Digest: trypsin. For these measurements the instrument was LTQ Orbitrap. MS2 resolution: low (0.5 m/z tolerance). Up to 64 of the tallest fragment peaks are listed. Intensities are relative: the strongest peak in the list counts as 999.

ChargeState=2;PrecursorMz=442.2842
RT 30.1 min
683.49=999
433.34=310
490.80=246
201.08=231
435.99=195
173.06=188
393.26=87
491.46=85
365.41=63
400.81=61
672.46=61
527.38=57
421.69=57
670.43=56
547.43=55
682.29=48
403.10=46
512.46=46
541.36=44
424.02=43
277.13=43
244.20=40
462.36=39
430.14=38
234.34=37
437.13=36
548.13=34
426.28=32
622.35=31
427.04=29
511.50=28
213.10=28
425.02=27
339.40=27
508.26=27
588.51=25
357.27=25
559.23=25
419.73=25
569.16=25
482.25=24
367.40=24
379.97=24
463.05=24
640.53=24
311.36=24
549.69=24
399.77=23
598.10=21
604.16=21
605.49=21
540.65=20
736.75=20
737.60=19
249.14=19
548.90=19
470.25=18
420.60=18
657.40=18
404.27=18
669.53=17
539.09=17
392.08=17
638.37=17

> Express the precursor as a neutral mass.
(m/z − 1.00728) × 2 = 882.554 Da.

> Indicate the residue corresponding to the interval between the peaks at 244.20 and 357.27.
A gap of 113.07 fits leucine or isoleucine (L/I), residue mass 113.08.

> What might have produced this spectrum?
TVGGVLLPK
Match confidence: confident, 99%

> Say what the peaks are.
244.20 [y2], 357.27 [y3], 683.49 [y7], 201.08 [b2], 527.38 [b6], 640.53 [b7], 622.35 [b7-18], 173.06 [a2], 433.34 [precursor-18(2+)]

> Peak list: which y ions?
y2, y3 and y7.